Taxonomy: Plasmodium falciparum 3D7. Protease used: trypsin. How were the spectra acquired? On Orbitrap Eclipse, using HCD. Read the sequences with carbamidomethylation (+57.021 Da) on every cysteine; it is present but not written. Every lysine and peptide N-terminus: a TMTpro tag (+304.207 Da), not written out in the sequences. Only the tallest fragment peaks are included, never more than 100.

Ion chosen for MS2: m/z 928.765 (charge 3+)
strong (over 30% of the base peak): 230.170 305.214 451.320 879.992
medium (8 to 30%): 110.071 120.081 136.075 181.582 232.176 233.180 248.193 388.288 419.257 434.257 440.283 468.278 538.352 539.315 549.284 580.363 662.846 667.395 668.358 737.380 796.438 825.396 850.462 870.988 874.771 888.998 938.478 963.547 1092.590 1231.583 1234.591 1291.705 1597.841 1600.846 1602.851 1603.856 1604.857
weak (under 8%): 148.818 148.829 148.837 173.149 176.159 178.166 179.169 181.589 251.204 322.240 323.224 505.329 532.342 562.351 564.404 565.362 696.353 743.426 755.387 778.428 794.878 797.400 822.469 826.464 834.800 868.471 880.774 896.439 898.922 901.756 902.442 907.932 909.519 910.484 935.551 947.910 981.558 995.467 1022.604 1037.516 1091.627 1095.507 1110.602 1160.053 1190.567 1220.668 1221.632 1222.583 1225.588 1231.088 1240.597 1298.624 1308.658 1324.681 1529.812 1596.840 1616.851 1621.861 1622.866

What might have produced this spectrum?
EDFELFRT[Phospho]NENDM[Oxidation]YEK
Estimated probability: 99%
Other contenders: none

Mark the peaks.
y(1) 451.320; tag ion 305.214; b(2) 549.284; a(3) 668.358; imm(Y) 136.075; b(4) 825.396; imm(F) 120.081; y(2) 580.363; b(5) 938.478; b(1) 434.257; b(8)-H3PO4^2+ 662.846; y(4)-CH4SO 826.464; y(3) 743.426; b(3) 696.353; b(12)-H3PO4^2+ 898.922; a(4) 797.400; b(8)-H3PO4 1324.681; y(8)-CH4SO 1298.624; a(5) 910.484; y(2)-H2O 562.351; b(12)^2+ 947.910

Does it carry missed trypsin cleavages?
Cleavage did not occur after R7; the total is 1.